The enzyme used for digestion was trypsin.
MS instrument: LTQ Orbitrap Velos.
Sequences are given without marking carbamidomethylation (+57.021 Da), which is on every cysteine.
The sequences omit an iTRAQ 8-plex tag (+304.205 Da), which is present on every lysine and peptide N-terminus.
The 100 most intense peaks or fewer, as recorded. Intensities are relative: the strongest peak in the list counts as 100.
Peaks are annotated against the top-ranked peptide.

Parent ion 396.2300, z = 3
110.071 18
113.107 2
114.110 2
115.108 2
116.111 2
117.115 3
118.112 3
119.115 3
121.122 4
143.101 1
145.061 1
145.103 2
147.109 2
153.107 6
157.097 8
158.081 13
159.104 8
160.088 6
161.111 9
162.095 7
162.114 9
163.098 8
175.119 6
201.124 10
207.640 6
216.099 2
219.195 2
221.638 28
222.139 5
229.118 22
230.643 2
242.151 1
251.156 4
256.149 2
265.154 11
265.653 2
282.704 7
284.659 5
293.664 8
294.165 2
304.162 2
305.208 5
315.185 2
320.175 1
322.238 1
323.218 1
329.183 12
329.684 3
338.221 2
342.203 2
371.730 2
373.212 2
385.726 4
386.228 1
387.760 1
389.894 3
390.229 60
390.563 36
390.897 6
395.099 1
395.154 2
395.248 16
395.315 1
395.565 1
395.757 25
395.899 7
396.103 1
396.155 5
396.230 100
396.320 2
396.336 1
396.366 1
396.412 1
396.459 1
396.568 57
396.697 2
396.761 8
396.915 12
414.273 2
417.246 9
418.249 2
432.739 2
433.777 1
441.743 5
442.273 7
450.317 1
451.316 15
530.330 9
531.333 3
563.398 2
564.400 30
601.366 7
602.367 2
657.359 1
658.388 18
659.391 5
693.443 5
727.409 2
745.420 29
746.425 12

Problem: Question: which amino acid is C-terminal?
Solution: Arginine, symbol R.

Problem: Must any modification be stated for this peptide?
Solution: No modifications to list.

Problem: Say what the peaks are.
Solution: [(175.12, "y1"), (304.16, "y2"), (417.25, "y3"), (530.33, "y4"), (601.37, "y5"), (658.39, "y6"), (745.42, "y7"), (373.21, "y7^2"), (442.27, "b1"), (221.64, "b1^2"), (265.15, "b2^2"), (293.66, "b3^2"), (657.36, "b4"), (329.18, "b4^2"), (385.73, "b5^2"), (727.41, "y7-H2O"), (256.15, "b2-H2O^2"), (284.66, "b3-H2O^2"), (320.18, "b4-H2O^2"), (414.27, "a1"), (390.23, "precursor-H2O^3"), (396.23, "precursor^3"), (145.06, "internal SG"), (216.10, "internal SGA"), (242.15, "internal GAL"), (110.07, "imm. H"), (113.11, "tag reporter"), (114.11, "tag reporter"), (115.11, "tag reporter"), (116.11, "tag reporter"), (117.12, "tag reporter"), (118.11, "tag reporter"), (119.12, "tag reporter"), (121.12, "tag reporter"), (222.14, "b1^2 isotope"), (265.65, "b2^2 isotope"), (294.17, "b3^2 isotope"), (329.68, "b4^2 isotope"), (386.23, "b5^2 isotope"), (390.56, "precursor-H2O^3 isotope"), (390.90, "precursor-H2O^3 2nd isotope"), (418.25, "y3 isotope"), (531.33, "y4 isotope"), (602.37, "y5 isotope"), (659.39, "y6 isotope"), (746.43, "y7 isotope")]

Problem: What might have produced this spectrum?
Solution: HSGALIER (confident)

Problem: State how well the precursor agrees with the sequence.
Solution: The error is -7.7 ppm, given a calculated m/z of 396.2330.

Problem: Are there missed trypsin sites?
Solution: None were missed.

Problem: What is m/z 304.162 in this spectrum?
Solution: Peak at m/z 304.162, assigned y2: the last 2 residues (ER), charge 1+.

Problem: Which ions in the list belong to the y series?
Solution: y1, y2, y3, y4, y5, y6 and y7.